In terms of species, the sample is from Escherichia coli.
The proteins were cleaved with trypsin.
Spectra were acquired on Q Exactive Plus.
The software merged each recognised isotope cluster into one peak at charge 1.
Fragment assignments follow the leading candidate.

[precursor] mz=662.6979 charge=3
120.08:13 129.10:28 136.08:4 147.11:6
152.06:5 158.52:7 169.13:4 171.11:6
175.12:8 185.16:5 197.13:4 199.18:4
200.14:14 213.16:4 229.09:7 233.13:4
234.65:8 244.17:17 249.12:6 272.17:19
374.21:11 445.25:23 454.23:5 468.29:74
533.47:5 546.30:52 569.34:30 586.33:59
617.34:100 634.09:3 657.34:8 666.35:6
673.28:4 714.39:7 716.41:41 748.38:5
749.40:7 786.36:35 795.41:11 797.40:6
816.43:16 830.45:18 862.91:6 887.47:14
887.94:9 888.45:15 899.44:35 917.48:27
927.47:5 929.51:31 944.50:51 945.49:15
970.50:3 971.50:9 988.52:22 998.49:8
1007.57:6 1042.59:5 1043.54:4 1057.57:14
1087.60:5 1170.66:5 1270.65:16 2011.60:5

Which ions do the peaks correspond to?
175.12 [y1]; 374.21 [y4]; 445.25 [y5]; 546.30 [y6]; 617.34 [y7]; 716.41 [y8]; 830.45 [y9]; 887.47 [y10]; 944.50 [y11]; 1057.57 [y12]; 1170.66 [y13]; 200.14 [b2]; 816.43 [b7]; 929.51 [b8]; 1042.59 [b9]; 927.47 [y11-NH3]; 171.11 [IG internal]; 229.09 [GGN internal]; 454.23 [PDLQ internal]; 136.08 [imm(Y)]

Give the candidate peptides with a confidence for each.
AKYPDLQIIGGNVATAAGAR
Estimated probability: 99%
Lower-ranked matches: -